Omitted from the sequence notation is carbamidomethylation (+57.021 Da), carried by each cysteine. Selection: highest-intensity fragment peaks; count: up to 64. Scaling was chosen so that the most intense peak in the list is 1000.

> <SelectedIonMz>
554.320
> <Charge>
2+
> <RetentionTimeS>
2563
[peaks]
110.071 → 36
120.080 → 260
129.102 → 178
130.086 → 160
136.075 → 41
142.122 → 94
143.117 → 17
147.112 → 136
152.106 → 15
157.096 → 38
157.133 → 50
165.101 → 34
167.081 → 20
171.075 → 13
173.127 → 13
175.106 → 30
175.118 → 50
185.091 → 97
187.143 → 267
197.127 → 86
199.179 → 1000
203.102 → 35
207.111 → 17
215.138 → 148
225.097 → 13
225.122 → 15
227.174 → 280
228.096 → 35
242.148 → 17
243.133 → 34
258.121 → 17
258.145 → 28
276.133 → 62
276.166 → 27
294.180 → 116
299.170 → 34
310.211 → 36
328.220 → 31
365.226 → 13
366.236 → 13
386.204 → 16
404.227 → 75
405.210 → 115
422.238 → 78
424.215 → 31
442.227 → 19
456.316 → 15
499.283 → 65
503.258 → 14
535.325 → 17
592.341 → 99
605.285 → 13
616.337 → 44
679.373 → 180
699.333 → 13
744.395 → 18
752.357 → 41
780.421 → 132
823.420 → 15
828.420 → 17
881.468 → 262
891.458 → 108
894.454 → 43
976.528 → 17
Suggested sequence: LLTTSGIQFK, 99%
Calculated mass: 1106.6336 Da; Explained intensity: 79%; Cleavages seen: 8 of 9; Source protein: CCR4-NOT transcription complex subunit 7 (CNOT7, Q9UIV1); Location: 115-124; Species: Homo sapiens; Order not shown by the fragments: none
Fragment ions: 120.080 imm. F; 129.102 y(1)-H2O; 130.086 y(1)-NH3; 147.112 y(1); 175.106 int. TT-CO; 185.091 int. TT-H2O; 187.143 int. LT-CO; 197.127 int. LT-H2O; 199.179 a(2); 203.102 int. TT; 215.138 int. LT; 227.174 b(2); 242.148 int. IQ; 258.145 int. SGI; 276.133 int. QF; 294.180 y(2); 299.170 int. GIQ; 310.211 b(3)-H2O; 328.220 b(3); 386.204 int. SGIQ; 404.227 y(3)-H2O; 405.210 y(3)-NH3; 422.238 y(3); 535.325 y(4); 592.341 y(5); 679.373 y(6); 780.421 y(7); 881.468 y(8)

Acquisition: Sample: Homo sapiens. The method of fragmentation was HCD.